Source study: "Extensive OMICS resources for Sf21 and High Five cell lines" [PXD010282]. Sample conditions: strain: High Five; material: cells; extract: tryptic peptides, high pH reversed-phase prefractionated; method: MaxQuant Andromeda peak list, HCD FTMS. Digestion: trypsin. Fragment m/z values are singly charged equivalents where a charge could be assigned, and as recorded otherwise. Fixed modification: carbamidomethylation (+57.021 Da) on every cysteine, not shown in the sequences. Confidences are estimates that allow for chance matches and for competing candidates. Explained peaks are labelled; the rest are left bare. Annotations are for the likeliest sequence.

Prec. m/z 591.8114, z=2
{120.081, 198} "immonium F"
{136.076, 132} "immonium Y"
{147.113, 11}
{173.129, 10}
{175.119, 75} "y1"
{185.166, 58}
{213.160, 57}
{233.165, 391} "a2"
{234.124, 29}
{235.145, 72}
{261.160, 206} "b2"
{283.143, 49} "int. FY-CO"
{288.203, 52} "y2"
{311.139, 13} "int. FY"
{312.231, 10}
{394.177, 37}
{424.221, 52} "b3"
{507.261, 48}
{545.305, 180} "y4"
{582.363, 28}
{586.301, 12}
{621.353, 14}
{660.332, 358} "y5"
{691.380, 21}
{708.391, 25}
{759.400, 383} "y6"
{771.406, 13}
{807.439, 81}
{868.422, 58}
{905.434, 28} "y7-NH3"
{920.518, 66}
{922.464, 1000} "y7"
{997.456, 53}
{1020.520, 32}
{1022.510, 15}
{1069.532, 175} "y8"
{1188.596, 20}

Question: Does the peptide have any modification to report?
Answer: No, none.

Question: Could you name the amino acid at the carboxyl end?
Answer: Residue: arginine (R).

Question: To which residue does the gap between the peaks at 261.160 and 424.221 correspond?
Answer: The residue mass of tyrosine (Y) is 163.063, which matches the gap of 163.061.

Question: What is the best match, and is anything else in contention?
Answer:
1. LFYVDQELR | confident